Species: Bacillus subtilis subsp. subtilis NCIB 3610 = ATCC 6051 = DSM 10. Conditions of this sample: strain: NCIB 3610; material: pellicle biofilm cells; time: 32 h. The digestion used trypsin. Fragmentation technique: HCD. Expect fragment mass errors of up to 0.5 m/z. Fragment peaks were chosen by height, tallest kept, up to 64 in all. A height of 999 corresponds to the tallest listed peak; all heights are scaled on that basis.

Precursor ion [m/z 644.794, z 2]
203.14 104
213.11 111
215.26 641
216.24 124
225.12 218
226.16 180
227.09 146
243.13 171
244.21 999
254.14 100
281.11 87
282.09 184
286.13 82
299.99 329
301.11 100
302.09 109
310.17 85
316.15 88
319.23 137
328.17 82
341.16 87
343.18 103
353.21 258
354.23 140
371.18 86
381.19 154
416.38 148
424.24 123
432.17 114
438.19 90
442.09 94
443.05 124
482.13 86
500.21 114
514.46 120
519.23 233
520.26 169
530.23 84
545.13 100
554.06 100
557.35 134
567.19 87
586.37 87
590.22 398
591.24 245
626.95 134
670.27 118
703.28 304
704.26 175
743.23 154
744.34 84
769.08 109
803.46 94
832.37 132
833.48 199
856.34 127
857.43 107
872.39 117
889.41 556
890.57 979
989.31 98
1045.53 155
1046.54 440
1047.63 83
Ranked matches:
1) DVTGFVLGGHGDD (favoured)
Precursor neutral mass: 1287.573 Da
Assignments:
215.26	b2
316.15	b3
443.05	y4
482.13	y5-H2O
500.21	y5
557.35	y6
670.27	y7